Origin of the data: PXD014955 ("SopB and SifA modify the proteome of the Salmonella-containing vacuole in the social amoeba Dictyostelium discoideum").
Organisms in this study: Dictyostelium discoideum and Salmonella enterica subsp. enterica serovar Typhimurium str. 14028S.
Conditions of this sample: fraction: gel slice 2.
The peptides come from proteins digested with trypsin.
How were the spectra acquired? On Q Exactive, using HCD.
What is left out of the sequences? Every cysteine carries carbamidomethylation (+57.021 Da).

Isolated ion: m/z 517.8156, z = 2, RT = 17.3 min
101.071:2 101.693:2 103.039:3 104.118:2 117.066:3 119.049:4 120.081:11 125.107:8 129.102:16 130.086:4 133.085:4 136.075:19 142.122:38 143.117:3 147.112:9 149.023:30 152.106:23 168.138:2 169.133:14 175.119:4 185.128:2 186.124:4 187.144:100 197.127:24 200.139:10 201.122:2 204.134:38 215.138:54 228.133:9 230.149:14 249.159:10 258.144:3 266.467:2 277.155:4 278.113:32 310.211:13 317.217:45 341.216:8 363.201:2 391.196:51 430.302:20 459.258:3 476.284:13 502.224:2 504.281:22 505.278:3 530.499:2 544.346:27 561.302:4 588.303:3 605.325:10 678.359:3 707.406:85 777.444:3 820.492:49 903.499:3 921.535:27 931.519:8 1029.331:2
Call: LTIYNILGK [0.99]
Molecular formula: C49H83N11O13
Calculated monoisotopic mass: 1033.6172 Da
Explained intensity: 75%
Source protein: von Willebrand factor A domain-containing protein DDB_G0286969 (DDB_G0286969, C7G046)
Protein positions: 558-566
Protein's organism: Dictyostelium discoideum
Neutral mass: 1033.617 Da
Residues the ladder does not order: none
Interpreted peaks:
101.071 2 ?
101.693 2 ?
103.039 3 ?
104.118 2 ?
117.066 3 ?
119.049 4 ?
120.081 11 ?
125.107 8 ?
129.102 16 y1-H2O
130.086 4 y1-NH3
133.085 4 ?
136.075 19 imm(Y)
142.122 38 ?
143.117 3 ?
147.112 9 y1
149.023 30 ?
152.106 23 ?
168.138 2 ?
169.133 14 ?
175.119 4 ?
185.128 2 ?
186.124 4 y2-H2O
187.144 100 a2
197.127 24 b2-H2O
200.139 10 int NI-CO
201.122 2 ?
204.134 38 y2
215.138 54 b2
228.133 9 int NI
230.149 14 ?
249.159 10 int IY-CO
258.144 3 ?
266.467 2 ?
277.155 4 int IY
278.113 32 int YN
310.211 13 b3-H2O
317.217 45 y3
341.216 8 int NIL
363.201 2 ?
391.196 51 int IYN
430.302 20 y4
459.258 3 ?
476.284 13 ?
502.224 2 ?
504.281 22 int IYNI
505.278 3 ?
530.499 2 ?
544.346 27 y5
561.302 4 ?
588.303 3 b5-NH3
605.325 10 b5
678.359 3 ?
707.406 85 y6
777.444 3 ?
820.492 49 y7
903.499 3 ?
921.535 27 y8
931.519 8 ?
1029.331 2 ?